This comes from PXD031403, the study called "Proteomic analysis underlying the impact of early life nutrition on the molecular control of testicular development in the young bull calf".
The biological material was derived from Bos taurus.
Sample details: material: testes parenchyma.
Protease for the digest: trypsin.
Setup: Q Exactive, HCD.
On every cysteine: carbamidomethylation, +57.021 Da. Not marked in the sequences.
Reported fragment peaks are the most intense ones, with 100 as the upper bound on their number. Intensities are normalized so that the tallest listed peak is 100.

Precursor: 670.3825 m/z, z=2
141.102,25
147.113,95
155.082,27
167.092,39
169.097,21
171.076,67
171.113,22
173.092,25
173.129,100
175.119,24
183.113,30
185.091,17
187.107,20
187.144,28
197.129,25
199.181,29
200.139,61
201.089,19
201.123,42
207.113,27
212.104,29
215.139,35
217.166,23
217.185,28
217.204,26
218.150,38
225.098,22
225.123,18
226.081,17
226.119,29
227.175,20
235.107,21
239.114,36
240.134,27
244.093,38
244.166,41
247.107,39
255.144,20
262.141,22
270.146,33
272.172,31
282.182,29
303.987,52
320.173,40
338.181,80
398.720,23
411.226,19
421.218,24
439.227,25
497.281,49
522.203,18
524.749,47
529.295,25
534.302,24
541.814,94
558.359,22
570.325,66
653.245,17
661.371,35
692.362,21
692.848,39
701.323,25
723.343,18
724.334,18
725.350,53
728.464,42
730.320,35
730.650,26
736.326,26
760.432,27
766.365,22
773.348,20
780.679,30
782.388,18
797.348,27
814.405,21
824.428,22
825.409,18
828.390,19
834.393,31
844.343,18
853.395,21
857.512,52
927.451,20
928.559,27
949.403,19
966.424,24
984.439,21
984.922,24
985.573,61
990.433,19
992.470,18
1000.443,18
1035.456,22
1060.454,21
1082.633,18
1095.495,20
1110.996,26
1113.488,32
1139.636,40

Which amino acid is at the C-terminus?
Lysine [K].

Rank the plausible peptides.
* VTGPGAEAVQIVAK [99%]

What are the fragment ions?
- y1, 147.113
- y2, 218.150
- y5, 558.359
- y7, 728.464
- y8, 857.512
- y9, 928.559
- y10, 985.573
- y11, 1082.633
- y11^2, 541.814
- y12, 1139.636
- y12^2, 570.325
- b2, 201.123
- y2-H2O, 200.139
- b2-H2O, 183.113
- b3-H2O, 240.134
- a2, 173.129
- precursor-H2O^2, 661.371
- int GPG, 212.104
- int PGA, 226.119

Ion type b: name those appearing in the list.
b2.

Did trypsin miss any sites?
No.